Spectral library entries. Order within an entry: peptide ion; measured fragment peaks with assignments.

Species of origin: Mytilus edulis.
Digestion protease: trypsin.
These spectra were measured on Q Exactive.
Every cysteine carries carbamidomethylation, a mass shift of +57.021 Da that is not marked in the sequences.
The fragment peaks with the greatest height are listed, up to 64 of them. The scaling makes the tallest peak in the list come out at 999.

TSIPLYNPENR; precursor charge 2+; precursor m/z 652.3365
91.05 44
101.07 60
102.05 81 imm. E
104.05 110
110.07 190
120.08 341
129.10 463
130.09 130
133.04 42
136.08 386 imm. Y
141.10 40
147.11 186
157.06 45
159.09 55
159.11 55
171.08 44 b2-H2O
173.13 73 internal SI-CO
175.12 233 y1
183.15 355 internal IP-CO
185.06 41
185.16 60
187.11 58
189.09 135 b2
199.11 51
201.12 52 internal SI
202.08 47
208.71 45
211.14 234 internal IP
213.09 56
215.14 87
228.13 174
244.16 39
247.13 49
259.10 266
261.16 61
282.18 40
284.16 56 b3-H2O
318.18 46
341.22 52
360.16 67
361.15 145
372.19 64
378.18 157
405.21 54
406.17 49
488.25 59 internal PLYN
489.24 39
498.23 81 y4-NH3
501.75 263 y8^2
502.24 42
515.25 367 y4
588.31 56
629.30 167 y5
776.35 61
788.42 180
792.36 465 y6
905.44 220 y7
962.42 136
985.48 55
994.48 42
1002.50 999 y8
1075.52 70
1076.53 128
1111.28 50
ID confidence: 99%

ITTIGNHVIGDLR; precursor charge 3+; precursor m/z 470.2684
101.07 35
102.05 44
103.05 78
110.07 335 imm. H
116.07 31
120.08 999
129.10 187
130.06 35
130.09 72
136.08 149
139.09 33
142.12 86
144.08 433
147.11 54
158.09 95 y1-NH3
159.09 59
169.13 38
171.09 33
175.12 298 y1
187.14 220 a2
191.12 68
192.08 73
197.13 47 b2-H2O
201.12 88
209.10 121
212.10 56
213.09 51
215.14 57 b2
219.11 40
235.11 41
246.13 45
252.11 34
266.12 34
271.17 88 y2-NH3
288.20 512 y2
309.13 52 internal GNH
344.15 46
359.20 68
361.18 140
460.25 77 y4
460.29 46
486.21 44
490.76 42 y9^2
517.27 396
520.28 43
521.28 59
541.34 127
555.23 121
559.35 94
573.24 81
573.33 174 y5
588.31 268
624.30 35
644.31 39
654.29 110
672.31 100
672.40 135 y6
674.39 55
735.38 121
771.43 187
807.41 35
809.46 55 y7
980.52 95 y9
1083.58 66
ID confidence: 99%

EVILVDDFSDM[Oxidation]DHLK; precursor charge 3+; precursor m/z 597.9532
129.10 193 y1-H2O
130.09 163 y1-NH3
132.08 99
136.08 341
147.11 238 y1
156.10 92
159.09 592
171.11 93
173.13 269
175.12 100
183.11 454
185.16 575
187.11 122
199.18 441
201.12 999 a2
211.11 131 b2-H2O
213.16 251
215.10 111
227.17 291
229.12 432 b2
235.11 133
251.15 130
253.09 62
260.20 146 y2
283.14 155
296.20 99
306.16 127
324.19 249 b3-H2O
330.13 300 internal VDD
342.20 120 b3
357.19 121
397.25 296 y3
431.19 150 y7^2
437.27 64 b4-H2O
446.20 179
496.30 183
504.73 134 y8^2
512.28 106 y4
595.32 174 y5-CH4SO
609.38 265
619.75 143 y10^2
659.31 175 y5
691.38 699
710.34 164 y6-CH4SO
715.27 61
722.46 138
774.34 239 y6
797.38 416 y7-CH4SO
809.50 346
838.44 233
843.36 119 y7-H2O
861.37 624 y7
920.53 87
938.54 431
944.44 213 y8-CH4SO
1008.45 288 y8
1059.46 171 y9-CH4SO
1081.54 158
1123.46 227 y9
1174.50 373 y10-CH4SO
1220.49 102 y10-H2O
1238.49 497 y10
1273.56 126 y11-CH4SO
1337.56 131 y11
ID confidence: 99%

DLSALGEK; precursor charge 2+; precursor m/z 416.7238
60.04 15 imm. S
70.07 97
72.08 86
84.04 18 imm. E-H2O
84.08 130 imm. K-NH3
86.10 617 imm. L/I
88.04 49 a1
102.06 26 imm. E
104.05 13
110.07 36
120.08 73
129.10 163 y1-H2O
130.09 66 y1-NH3
131.08 21 internal SA-CO
136.08 86
138.09 21
141.10 56
143.12 17 internal LG-CO
147.11 119 y1
156.10 45
157.13 36 internal AL-CO
159.08 43 internal SA
159.09 20
171.11 22 internal LG
175.12 47
183.11 77
184.10 27
185.13 21 internal AL
185.16 22
187.07 17 internal GE
190.05 65
201.12 999 a2
218.15 16
229.12 93 b2
240.13 16
252.13 11
255.14 16
258.15 45 y2-H2O
272.16 37 internal LSA
276.15 23 y2
298.14 40 b3-H2O
300.15 21 internal LGE
315.17 15 y3-H2O
329.18 19 internal SALG
333.18 175 y3
346.13 29
446.26 127 y4
458.22 15
517.30 78 y5
547.26 21
548.26 28
581.28 16
586.32 22 y6-H2O
604.33 373 y6
614.31 14
634.33 14
718.37 21
ID confidence: 99%